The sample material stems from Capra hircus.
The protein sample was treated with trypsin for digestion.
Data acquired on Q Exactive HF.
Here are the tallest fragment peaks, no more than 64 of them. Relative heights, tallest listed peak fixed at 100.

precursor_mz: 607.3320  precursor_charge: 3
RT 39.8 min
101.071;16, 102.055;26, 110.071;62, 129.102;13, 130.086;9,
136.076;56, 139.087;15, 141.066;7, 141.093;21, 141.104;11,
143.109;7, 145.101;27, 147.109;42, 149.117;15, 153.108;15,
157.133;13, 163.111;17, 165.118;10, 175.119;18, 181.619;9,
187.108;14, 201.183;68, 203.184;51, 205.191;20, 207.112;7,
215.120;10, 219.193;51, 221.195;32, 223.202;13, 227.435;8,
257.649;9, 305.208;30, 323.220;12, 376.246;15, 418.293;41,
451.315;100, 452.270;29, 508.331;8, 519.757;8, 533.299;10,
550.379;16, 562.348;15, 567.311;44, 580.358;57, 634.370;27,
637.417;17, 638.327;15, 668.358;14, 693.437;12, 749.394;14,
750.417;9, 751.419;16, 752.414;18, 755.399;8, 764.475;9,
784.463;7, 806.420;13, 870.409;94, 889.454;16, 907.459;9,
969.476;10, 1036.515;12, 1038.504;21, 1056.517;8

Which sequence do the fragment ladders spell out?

Taking the precursor at m/z 607.3320 with its charge of 3+, we get a neutral mass of 1818.974 Da.

y ladder, starting at 19.018 for water plus a proton, read from the C-terminus:
y1 451.315: +432.297 = K(+304.21)
y2 580.358: +129.043 = E
y3 693.437: +113.079 = L/I
y4 764.475: +71.038 = A
Step from the last y ion to MH+: 1055.51 = an unread stretch

b series, read from the N-terminus, beginning at a proton (1.007):
b1 452.270: +451.263 = F with the terminal +304.21
b2 567.311: +115.041 = possibly D
b3 668.358: +101.047 = T
b4 755.399: +87.041 = S
b5 870.409: +115.010 = D
b6 969.476: +99.067 = V
b7 1056.517: +87.041 = S

Result: [iTRAQ8plex]-F<gap 115.041>TSDVSALEK[iTRAQ8plex], incomplete where a mass is shown. L is written for L/I.

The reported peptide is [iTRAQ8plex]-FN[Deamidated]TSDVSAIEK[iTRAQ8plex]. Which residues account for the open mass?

Gap 115.041 -> N[Deamidated] (115.027)
Its calculated mass is 1818.982 Da, and the precursor gives 1818.974.

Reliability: very strong, 99%
Interpreted peaks: 102.055: imm. E, 451.315: y1, 452.270: b1, 533.299: y7^2, 562.348: y2-H2O, 567.311: b2, 580.358: y2, 668.358: b3, 693.437: y3, 755.399: b4, 764.475: y4, 870.409: b5, 969.476: b6, 1038.504: b7-H2O, 1056.517: b7